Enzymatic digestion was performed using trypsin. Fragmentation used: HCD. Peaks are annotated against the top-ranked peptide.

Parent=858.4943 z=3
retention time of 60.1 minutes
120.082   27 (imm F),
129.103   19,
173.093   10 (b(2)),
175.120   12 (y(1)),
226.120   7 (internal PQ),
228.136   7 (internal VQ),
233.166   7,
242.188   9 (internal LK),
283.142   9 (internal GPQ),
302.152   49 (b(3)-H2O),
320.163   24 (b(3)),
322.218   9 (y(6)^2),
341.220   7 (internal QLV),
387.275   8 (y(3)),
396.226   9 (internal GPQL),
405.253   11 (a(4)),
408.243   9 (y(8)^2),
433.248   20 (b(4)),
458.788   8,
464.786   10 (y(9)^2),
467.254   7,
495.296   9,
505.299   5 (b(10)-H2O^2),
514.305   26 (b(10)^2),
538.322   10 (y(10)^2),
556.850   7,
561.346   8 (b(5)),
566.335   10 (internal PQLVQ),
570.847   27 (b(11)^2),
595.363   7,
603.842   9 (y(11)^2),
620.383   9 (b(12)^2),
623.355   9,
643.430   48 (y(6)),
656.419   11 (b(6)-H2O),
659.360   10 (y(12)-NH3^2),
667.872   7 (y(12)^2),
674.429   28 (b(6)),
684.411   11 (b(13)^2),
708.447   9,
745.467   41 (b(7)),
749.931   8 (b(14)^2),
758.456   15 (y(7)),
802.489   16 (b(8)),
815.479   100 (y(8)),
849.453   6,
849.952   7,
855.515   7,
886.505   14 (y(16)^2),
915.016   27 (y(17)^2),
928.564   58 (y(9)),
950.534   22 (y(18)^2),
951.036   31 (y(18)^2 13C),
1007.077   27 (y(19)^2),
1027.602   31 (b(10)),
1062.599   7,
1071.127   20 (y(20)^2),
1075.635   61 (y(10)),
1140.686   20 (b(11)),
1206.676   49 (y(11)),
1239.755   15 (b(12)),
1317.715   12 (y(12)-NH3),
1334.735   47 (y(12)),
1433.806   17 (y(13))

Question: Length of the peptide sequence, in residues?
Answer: The peptide has 24 residues.

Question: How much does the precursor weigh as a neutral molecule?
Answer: From (m/z − 1.00728) × 3 we get 2572.461 Da.

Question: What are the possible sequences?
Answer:
1. ATFLKLAGPQLVQMFIGDGAKLVR | 0.99

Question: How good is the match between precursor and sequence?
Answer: The error is +1.8 ppm relative to the theoretical m/z of 858.4927.

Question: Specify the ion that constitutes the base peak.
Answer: The ion at m/z 815.479 is y(8), corresponding to the last 8 residues (GDGAKLVR), charge 1+.

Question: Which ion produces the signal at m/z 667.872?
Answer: m/z 667.872 is y(12)^2: the last 12 residues (QMFIGDGAKLVR), charge 2+.

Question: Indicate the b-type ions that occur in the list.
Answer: b2, b3, b4, b5, b6, b7, b8, b10, b11, b12, b13 and b14.